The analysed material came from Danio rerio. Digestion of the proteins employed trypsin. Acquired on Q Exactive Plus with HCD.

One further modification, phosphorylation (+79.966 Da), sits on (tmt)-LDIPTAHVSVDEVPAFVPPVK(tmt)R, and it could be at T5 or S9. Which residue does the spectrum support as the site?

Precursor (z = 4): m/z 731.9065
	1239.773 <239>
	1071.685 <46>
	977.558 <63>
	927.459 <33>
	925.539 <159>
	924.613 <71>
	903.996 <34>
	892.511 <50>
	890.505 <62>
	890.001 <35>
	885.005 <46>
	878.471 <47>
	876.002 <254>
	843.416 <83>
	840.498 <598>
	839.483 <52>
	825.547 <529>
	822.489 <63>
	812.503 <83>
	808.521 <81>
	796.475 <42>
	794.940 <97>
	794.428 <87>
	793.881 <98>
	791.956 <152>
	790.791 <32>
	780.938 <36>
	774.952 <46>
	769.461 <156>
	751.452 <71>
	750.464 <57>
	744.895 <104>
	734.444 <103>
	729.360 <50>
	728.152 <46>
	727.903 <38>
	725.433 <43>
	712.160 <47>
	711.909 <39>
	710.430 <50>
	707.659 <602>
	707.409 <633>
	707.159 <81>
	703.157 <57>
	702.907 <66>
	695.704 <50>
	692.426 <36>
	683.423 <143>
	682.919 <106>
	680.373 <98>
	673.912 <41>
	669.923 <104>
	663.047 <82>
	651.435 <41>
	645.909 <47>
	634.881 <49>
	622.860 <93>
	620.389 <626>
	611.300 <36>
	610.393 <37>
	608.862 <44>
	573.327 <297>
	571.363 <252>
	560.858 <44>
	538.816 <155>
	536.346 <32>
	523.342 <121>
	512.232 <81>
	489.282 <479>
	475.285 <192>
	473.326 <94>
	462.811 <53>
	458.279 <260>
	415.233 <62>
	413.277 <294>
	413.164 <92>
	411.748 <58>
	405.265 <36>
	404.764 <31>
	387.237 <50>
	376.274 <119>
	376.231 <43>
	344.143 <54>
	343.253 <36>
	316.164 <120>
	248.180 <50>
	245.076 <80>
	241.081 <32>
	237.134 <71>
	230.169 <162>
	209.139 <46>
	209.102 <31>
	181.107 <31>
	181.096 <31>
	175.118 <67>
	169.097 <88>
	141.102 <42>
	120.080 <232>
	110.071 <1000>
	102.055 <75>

The modification is placed on S9, which gives (tmt)-LDIPTAHVS(ph)VDEVPAFVPPVK(tmt)R. S9 accounts for b7++ at 489.282, b5 at 769.461 and b6 at 840.498, which T5 cannot do.

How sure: 0.99
Fragment matches: 175.118 (y1); 825.547 (y5); 413.277 (y5++); 924.613 (y6); 462.811 (y6++); 1071.685 (y7); 536.346 (y7++); 1239.773 (y9); 620.389 (y9++); 669.923 (y10++); 734.444 (y11++); 791.956 (y12++); 695.704 (y16+++); 343.253 (b1); 458.279 (b2); 571.363 (b3); 769.461 (b5); 840.498 (b6); 977.558 (b7); 489.282 (b7++); 538.816 (b8++); 729.360 (b11++); 793.881 (b12++); 843.416 (b13++); 927.459 (b15++); 808.521 (y5-NH3); 404.764 (y5-NH3++); 725.433 (y11-H2O++); 876.002 (y14-H3PO4++); 925.539 (y15-H3PO4++); 751.452 (b5-H2O); 822.489 (b6-H2O); 573.327 (b9-H3PO4++); 622.860 (b10-H3PO4++); 680.373 (b11-H3PO4++); 744.895 (b12-H3PO4++); 794.428 (b13-H3PO4++); 878.471 (b15-H3PO4++); 812.503 (a6); 707.409 (prec-H3PO4++++); 141.102 (int PA-CO); 169.097 (int PA); 181.107 (int AH-CO); 209.102 (int AH); 209.139 (int HV-CO); 237.134 (int HV); 245.076 (int DE); 316.164 (int PAF); 344.143 (int VDE); 415.233 (int VPAF); 651.435 (int PPVK(tmt)); 102.055 (immonium E); 110.071 (immonium H); 120.080 (immonium F); 230.169 (cleaved tag); 707.659 (prec-H3PO4++++ iso1)